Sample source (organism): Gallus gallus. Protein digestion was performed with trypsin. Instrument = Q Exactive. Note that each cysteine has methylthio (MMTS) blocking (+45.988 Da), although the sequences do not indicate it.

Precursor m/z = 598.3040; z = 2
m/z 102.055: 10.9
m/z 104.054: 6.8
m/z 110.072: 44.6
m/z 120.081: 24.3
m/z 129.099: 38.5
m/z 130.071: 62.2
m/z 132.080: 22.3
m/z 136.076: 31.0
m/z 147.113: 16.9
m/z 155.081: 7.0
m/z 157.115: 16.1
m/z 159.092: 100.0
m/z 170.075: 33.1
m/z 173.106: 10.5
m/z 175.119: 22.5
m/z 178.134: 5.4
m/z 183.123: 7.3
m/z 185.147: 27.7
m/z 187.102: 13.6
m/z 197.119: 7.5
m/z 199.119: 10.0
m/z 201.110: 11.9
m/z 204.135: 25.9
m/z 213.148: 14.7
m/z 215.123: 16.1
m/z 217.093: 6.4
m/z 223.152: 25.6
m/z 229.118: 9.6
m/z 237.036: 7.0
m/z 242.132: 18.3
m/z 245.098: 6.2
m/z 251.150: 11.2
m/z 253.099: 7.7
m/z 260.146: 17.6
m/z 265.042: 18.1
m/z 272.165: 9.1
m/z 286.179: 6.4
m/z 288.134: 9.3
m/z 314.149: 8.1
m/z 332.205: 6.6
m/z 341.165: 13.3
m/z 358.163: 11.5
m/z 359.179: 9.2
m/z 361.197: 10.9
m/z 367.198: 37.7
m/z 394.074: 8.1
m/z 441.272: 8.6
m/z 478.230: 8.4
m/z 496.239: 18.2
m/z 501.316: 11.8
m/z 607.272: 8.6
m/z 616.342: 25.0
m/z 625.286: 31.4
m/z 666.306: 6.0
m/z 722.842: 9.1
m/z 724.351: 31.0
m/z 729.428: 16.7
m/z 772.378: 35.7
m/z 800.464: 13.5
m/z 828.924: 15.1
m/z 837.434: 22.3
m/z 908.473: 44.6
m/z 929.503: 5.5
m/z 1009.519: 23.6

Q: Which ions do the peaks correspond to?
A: y1 = 147.113; y2 = 204.135; y3 = 367.198; y4 = 496.239; y5 = 625.286; y6 = 724.351; y7 = 837.434; y8 = 908.473; y9 = 1009.519; b2 = 288.134; y4-H2O = 478.230; y5-H2O = 607.272; b3-H2O = 341.165; VEE internal = 358.163; E immonium = 102.055; Y immonium = 136.076; W immonium = 159.092

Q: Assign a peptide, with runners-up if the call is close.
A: WTALVEEYGK
ID confidence: 99%
Not ruled out: none close

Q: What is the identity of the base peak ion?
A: The signal at m/z 159.092 corresponds to W immonium, namely the immonium ion of tryptophan.